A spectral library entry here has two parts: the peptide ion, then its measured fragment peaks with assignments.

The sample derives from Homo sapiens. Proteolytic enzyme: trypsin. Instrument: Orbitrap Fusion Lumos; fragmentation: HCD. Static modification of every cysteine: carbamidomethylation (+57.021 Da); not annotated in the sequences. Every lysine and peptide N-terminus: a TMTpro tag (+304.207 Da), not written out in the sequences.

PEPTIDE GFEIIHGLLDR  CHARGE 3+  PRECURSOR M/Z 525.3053
638.35 = 100 "b3"
573.34 = 94 "y5"
710.39 = 78 "y6"
751.43 = 77 "b4"
355.70 = 56 "y6 2+"
110.07 = 43 "imm. H"
175.12 = 32 "y1"
864.51 = 31 "b5"
823.48 = 25 "y7"
509.30 = 19 "b2"
178.41 = 15
723.44 = 12 "a4"
516.31 = 11 "y4"
936.56 = 8 "y8"
610.35 = 8 "a3"
529.80 = 8 "b7 2+"
362.24 = 7 "b1"
195.09 = 7 "int(HG)"
536.28 = 7
403.23 = 6 "y3"
1065.60 = 5 "y9"
308.17 = 5 "int(IHG)"
120.08 = 5 "imm. F"
273.12 = 4 "y2-NH3"
693.37 = 4 "y6-NH3"
836.52 = 4 "a5"
386.20 = 4 "y3-NH3"
421.26 = 4 "int(IIHG)"
251.15 = 4 "int(IH)"
481.31 = 4 "a2"
178.40 = 4
501.29 = 4 "b6 2+"
637.35 = 3
556.31 = 3 "y5-NH3"
412.24 = 3 "y7 2+"
650.36 = 3
158.09 = 3 "y1-NH3"
1212.67 = 3 "y10"
709.40 = 3
290.15 = 3 "y2"
Reliability: 0.99

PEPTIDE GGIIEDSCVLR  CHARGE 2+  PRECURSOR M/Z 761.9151
1361.69 = 100
1366.70 = 91
634.33 = 88 "y5"
1365.70 = 54
178.41 = 52
889.50 = 30 "b6"
1360.69 = 30
175.12 = 22 "y1"
645.43 = 17 "b4"
532.34 = 15 "b3"
749.36 = 14 "y6"
1344.66 = 14
1293.66 = 11
991.49 = 11 "y8"
1350.68 = 10
230.17 = 9
110.07 = 9
1349.68 = 8
1136.56 = 8 "b8"
774.47 = 8 "b5"
1161.59 = 8 "y10"
1348.68 = 8
1389.68 = 7
1042.52 = 7
1218.61 = 7
976.53 = 7 "b7"
1045.55 = 7
1235.63 = 7 "b9"
1290.65 = 6
1394.69 = 6
1396.70 = 5
271.18 = 5 "y2-NH3"
419.26 = 5 "b2"
878.40 = 5 "y7"
305.21 = 5 "tag ion"
323.22 = 5
203.10 = 5
362.24 = 5 "b1"
781.44 = 5
169.13 = 5
Reliability: 0.99

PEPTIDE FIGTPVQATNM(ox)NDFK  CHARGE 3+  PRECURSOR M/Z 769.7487
178.41 = 100
178.40 = 58
723.44 = 42 "b4"
451.32 = 30 "y1"
598.39 = 27 "y2"
919.56 = 20 "b6"
622.39 = 14 "b3"
565.37 = 13 "b2"
705.43 = 13 "b4-H2O"
827.46 = 11 "y4"
1047.62 = 11 "b7"
325.19 = 10 "int(PVQ)"
452.28 = 9 "b1"
401.74 = 8
1822.36 = 7
1822.15 = 7
713.42 = 7 "y3"
169.13 = 7
929.71 = 6
1886.42 = 6
353.22 = 5
283.14 = 5
1025.54 = 5 "y6-CH4SO isotope"
679.41 = 5
424.29 = 5 "a1"
199.79 = 5
1024.54 = 5 "y6-CH4SO"
695.44 = 5 "a4"
262.09 = 4 "int(NM(ox))"
891.57 = 4 "a6"
388.29 = 4
581.30 = 4
974.50 = 4 "y5"
733.40 = 4
1434.45 = 4
994.54 = 4
219.35 = 4
387.75 = 3
793.40 = 3
843.53 = 3
Reliability: 0.99